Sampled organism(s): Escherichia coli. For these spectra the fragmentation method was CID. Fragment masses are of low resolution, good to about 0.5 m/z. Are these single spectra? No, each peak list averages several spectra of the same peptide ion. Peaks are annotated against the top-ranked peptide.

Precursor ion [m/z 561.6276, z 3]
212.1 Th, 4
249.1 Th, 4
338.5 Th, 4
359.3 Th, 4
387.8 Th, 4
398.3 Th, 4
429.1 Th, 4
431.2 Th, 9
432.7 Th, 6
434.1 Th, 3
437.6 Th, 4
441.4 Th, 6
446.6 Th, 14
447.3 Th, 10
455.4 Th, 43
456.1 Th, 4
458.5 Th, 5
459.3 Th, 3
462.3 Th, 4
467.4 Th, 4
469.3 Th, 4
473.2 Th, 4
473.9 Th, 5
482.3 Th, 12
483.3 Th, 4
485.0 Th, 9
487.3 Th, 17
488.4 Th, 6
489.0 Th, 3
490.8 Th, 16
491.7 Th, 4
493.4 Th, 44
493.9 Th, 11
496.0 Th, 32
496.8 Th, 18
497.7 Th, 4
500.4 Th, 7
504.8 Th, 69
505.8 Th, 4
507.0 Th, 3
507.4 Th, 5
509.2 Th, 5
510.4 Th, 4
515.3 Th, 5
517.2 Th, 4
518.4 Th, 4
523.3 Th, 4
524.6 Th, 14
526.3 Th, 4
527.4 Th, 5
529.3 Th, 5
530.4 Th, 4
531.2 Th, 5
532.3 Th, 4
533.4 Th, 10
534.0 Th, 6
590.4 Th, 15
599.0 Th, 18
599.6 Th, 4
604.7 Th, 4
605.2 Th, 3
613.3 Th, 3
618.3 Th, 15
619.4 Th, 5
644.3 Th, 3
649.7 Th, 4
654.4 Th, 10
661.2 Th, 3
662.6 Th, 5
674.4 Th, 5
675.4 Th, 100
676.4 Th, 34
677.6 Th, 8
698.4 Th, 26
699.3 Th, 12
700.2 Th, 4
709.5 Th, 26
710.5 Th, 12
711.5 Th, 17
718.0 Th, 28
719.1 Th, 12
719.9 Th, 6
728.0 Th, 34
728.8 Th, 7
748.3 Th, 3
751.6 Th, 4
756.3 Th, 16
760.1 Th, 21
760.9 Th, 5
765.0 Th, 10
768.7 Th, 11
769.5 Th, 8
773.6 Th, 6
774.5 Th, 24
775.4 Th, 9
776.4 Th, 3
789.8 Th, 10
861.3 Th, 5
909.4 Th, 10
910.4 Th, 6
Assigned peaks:
* 359.3 = y3
* 618.3 = y5
* 675.4 = y6
* 774.5 = y7
* 387.8 = y7++
* 493.4 = y9++
* 599.0 = y11++
* 718.0 = y13++
* 249.1 = b2
* 487.3 = b4
* 698.4 = b6
* 909.4 = b8
* 455.4 = b8++
* 504.8 = b9++
* 533.4 = b10++
* 469.3 = b4-H2O
* 496.0 = b9-H2O++
* 760.1 = b14-H2O++ or y14-NH3++
* 768.7 = y14++ or b14++
* 488.4 = b4 13C
* 619.4 = y5 13C
* 676.4 = y6 13C
* 699.3 = b6 13C
* 775.4 = y7 13C
* 910.4 = b8 13C
Ranked matches:
  FTTHPNPNVGC[+57.0215]VIVK - 99%
PTMs: carbamidomethylation on C11
Theoretical neutral mass: 1681.8610 Da
Matched intensity: 51%
Cleavages seen: 7 of 14
Protein's organism: Escherichia coli